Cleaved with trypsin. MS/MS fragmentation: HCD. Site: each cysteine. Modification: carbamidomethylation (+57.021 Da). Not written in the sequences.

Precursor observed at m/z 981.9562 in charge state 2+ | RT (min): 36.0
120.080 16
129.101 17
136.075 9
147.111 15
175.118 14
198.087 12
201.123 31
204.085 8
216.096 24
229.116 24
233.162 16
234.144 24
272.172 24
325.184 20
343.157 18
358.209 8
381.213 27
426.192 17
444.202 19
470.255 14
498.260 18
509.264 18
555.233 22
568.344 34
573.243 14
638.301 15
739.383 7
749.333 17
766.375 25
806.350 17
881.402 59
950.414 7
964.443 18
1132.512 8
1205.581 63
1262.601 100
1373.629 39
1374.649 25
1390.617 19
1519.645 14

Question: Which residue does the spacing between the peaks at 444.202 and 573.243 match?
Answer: A residue mass of 129.043, that of glutamate (E), matches the observed gap of 129.041.

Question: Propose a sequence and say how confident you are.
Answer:
#1 DLNTEQGPQVDQEQFSK (99%)

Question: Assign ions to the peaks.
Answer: y11 (1262.601), y10 (1205.581), y7 (881.402), y12-NH3 (1373.629), a2 (201.123), y3 (381.213), y6 (766.375), y2 (234.144), NT internal (216.096), b2 (229.116), b5-H2O (555.233), PQV internal (325.184), b4 (444.202), b3 (343.157), y4 (509.264), y6-NH3 (749.333), b4-H2O (426.192), y1-H2O (129.101), imm F (120.080), y1 (147.111), y5 (638.301), b5 (573.243), NT-H2O internal (198.087)